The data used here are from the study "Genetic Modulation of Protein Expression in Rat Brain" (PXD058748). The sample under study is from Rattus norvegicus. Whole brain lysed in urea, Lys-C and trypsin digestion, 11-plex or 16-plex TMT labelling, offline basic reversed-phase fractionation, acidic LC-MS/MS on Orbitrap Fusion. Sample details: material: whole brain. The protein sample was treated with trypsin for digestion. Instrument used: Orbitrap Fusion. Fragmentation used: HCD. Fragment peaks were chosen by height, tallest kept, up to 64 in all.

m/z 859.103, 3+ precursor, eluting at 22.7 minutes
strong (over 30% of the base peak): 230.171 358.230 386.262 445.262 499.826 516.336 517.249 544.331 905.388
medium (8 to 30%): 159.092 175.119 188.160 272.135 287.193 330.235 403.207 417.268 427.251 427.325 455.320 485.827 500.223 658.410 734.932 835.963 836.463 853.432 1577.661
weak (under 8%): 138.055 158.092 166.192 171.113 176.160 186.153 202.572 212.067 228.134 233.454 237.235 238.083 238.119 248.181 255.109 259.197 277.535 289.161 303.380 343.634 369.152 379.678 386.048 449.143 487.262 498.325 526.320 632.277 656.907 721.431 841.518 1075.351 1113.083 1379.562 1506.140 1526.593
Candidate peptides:
  [+229.1629]-GASVPK[+229.1629]PTGSQSDSWDNNNR - 99%
PTMs: a TMT 6/10/11-plex tag on the N-terminus and a TMT 6/10/11-plex tag on K6; Chemical formula: C102[13C]8H173N31[15N]2O38; Share of listed intensity explained: 75%
Peaks accounted for:
y1-NH3	158.09
imm. W	159.09
y1	175.12
tag ion	230.17
a1	259.20
y2-NH3	272.14
b1	287.19
y2	289.16
a2	330.24
b2	358.23
y3	403.21
a3	417.27
b3-H2O	427.25
int(PK[+229.1629]-CO)	427.33
b3	445.26
int(PK[+229.1629])	455.32
b6(2+)	499.83
y4-NH3	500.22
a4	516.34
y4	517.25
b4-H2O	526.32
b4	544.33
y5	632.28
b11(2+)	734.93
b13(2+)	835.96
b13(2+) iso1	836.46
parent-NH3(3+)	853.43
y7	905.39
y12	1379.56
y14	1577.66